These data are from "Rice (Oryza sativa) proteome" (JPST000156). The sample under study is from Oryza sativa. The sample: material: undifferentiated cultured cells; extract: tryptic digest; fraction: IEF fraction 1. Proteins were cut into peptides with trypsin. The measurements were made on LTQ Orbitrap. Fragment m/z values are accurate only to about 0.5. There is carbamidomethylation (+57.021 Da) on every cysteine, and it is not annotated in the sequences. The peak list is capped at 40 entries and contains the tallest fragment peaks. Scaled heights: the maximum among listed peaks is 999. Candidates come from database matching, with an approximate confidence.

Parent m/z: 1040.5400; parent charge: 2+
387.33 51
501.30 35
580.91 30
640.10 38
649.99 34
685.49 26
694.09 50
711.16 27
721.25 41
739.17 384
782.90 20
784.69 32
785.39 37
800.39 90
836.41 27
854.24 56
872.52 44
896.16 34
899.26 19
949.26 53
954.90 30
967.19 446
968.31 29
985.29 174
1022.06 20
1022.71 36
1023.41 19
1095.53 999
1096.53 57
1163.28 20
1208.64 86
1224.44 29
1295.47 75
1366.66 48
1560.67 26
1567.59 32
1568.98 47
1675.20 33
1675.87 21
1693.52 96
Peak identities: y3 387.33 | y4 501.30 | y6 685.49 | b8 785.39 | y7 800.39 | b9-H2O 854.24 | b9 872.52 | y8 899.26 | b10 985.29 | y10 1095.53 | y10 isotope 1096.53 | y11 1208.64 | y13 1366.66 | b17-H2O 1675.87 | b17 1693.52
Peptide: LADVLSDASIPVVDLANPDR - very strong, 99%
Elemental formula: C90H150N24O32; Share of listed intensity explained: 53%; Bond coverage: 9 of 19; Order not shown by the fragments: L1-D7, P11-V12, L15-A16, P18-R20